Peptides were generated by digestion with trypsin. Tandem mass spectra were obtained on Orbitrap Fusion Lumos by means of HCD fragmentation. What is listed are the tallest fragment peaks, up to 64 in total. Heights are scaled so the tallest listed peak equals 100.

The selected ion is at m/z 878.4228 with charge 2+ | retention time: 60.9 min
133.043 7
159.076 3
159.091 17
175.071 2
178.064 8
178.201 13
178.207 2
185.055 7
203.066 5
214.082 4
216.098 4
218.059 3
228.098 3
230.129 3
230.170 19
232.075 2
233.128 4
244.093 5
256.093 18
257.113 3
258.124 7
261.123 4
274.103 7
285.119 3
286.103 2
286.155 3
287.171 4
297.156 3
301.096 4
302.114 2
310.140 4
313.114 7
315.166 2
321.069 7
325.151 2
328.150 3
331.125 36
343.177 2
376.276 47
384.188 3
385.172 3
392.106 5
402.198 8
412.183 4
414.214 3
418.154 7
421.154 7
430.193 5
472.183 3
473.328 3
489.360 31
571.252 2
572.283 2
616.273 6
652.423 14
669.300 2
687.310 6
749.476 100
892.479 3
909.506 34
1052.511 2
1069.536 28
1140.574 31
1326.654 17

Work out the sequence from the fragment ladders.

Converting the precursor at m/z 878.4228 (2+) to neutral mass gives 1754.831 Da.

Reading the y ions from the C-terminus, with water plus a proton (19.018) as the start:
y1 376.276: +357.258 = K(+229.16)
y2 489.360: +113.084 = L/I
y3 652.423: +163.063 = Y
y4 749.476: +97.053 = P
y5 909.506: +160.030 = C(+57.02)
y6 1069.536: +160.030 = C(+57.02)
y7 1140.574: +71.038 = A
y8 1326.654: +186.080 = W
End of the y ladder to MH+: 429.18 = residues not identified by this step

Take a proton (1.007) as the start and read the b series from the N-terminus:
b2 203.066: +202.059 = maybe A + M, or D + S; order not shown
b3 274.103: +71.037 = A
b4 331.125: +57.022 = G
b5 430.193: +99.068 = V
b6 616.273: +186.080 = W
b7 687.310: +71.037 = A

These singly charged ions give only part of the sequence: <gap 202.059>AGVWAC(cam)C(cam)PYLK(tmt). I and L are not distinguished.

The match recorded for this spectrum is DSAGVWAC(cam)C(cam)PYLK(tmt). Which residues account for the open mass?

DS weighs 202.059, for the gap of 202.059.
Peptide mass: 1754.832 Da (calculated).

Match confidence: 0.99
Peaks accounted for: [(749.48, "y_4"), (376.28, "y_1"), (331.13, "b_4"), (909.51, "y_5"), (1140.57, "y_7"), (489.36, "y_2"), (1069.54, "y_6"), (230.17, "tag ion"), (256.09, "b_3-H2O"), (159.09, "imm W"), (1326.65, "y_8"), (652.42, "y_3"), (402.20, "a_5"), (421.15, "int. C(cam)PY"), (185.06, "b_2-H2O"), (321.07, "int. C(cam)C(cam)"), (258.12, "int. WA"), (313.11, "b_4-H2O"), (274.10, "b_3"), (418.15, "int. WAC(cam)"), (133.04, "imm C(cam)"), (687.31, "b_7"), (616.27, "b_6"), (430.19, "b_5"), (203.07, "b_2"), (392.11, "int. AC(cam)C(cam)"), (216.10, "int. SAG"), (412.18, "b_5-H2O"), (261.12, "int. PY"), (233.13, "int. PY-CO"), (414.21, "int. AGVW"), (230.13, "int. WA-CO"), (892.48, "y_5-NH3"), (286.16, "int. VW"), (159.08, "int. SA"), (232.08, "int. AC(cam)"), (669.30, "b_7-H2O"), (343.18, "int. GVW"), (1052.51, "y_6-NH3"), (315.17, "int. SAGV"), (175.07, "a_2")]